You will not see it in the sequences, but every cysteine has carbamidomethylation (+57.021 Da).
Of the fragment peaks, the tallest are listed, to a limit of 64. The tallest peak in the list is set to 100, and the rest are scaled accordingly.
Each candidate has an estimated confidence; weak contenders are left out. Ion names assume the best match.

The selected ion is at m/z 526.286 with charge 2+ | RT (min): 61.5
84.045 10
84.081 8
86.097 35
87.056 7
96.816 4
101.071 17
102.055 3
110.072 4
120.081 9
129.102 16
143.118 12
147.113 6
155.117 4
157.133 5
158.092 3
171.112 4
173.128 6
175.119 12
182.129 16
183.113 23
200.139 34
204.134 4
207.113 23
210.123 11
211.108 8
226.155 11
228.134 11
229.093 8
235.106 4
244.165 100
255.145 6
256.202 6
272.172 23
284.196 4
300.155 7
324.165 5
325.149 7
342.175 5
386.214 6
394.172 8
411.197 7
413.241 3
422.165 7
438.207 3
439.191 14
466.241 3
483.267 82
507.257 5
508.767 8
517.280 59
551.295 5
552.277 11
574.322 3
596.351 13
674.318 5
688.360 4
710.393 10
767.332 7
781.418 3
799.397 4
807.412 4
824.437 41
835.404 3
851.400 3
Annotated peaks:
483.267	y4
517.280	p-H2O 2+
824.437	y7
86.097	Imm-L/I
200.139	a2
272.172	y2
101.071	a1
439.191	b4-NH3
596.351	y5
175.119	y1
210.123	b2-H2O
228.134	b2
552.277	b5-NH3
84.045	Imm-Q-NH3
710.393	y6
211.108	b2-NH3
229.093	int(NN)
87.056	Imm-N
325.149	b3-NH3
255.145	y2-NH3
386.214	y3
551.295	b5-H2O
324.165	b3-H2O
342.175	b3
807.412	y7-NH3
158.092	y1-NH3
466.241	y4-NH3
438.207	b4-H2O
Rank 1: QVNNLPNPR (99%)
Modifications: none; Theoretical neutral mass: 1050.5570 Da; Bond coverage: 7 of 8; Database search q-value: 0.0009; Precursor neutral mass: 1050.557 Da; Peptide ends: one end was not made by the enzyme; Order not shown by the fragments: Q1-V2

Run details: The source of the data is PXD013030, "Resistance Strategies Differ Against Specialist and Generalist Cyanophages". Sample details: organism: Synechococcus; treatment: cyanophage infection. Digest: trypsin. The mass spectrometer used was Q Exactive, with HCD as the fragmentation method.